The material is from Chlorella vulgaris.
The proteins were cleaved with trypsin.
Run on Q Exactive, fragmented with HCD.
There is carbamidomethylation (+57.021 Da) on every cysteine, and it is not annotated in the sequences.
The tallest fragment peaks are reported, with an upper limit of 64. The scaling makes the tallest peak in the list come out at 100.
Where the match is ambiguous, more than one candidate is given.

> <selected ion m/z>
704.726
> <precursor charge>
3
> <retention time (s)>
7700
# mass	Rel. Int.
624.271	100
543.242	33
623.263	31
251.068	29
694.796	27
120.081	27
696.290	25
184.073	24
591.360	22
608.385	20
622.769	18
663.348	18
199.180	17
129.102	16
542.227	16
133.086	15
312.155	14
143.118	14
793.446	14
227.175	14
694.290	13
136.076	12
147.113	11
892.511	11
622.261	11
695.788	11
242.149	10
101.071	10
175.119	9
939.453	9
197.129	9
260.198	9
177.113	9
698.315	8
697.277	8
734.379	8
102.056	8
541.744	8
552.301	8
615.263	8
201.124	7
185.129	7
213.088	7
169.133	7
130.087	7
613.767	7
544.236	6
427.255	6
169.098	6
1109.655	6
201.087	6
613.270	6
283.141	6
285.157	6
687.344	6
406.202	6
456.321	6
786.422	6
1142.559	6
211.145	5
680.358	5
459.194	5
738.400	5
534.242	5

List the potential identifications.
LLAEPVDPANSLVLQYELK 0.99

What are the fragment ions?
{"199.180": "a2", "129.102": "y1-H2O", "793.446": "y6", "227.175": "b2", "136.076": "imm. Y", "147.113": "y1", "892.511": "y7", "101.071": "imm. Q", "260.198": "y2", "102.056": "imm. E", "552.301": "y4", "130.087": "y1-NH3", "427.255": "b4", "786.422": "y14-NH3++", "680.358": "y5", "738.400": "b7"}

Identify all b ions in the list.
b2, b4 and b7.

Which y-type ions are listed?
y1, y2, y4, y5, y6 and y7.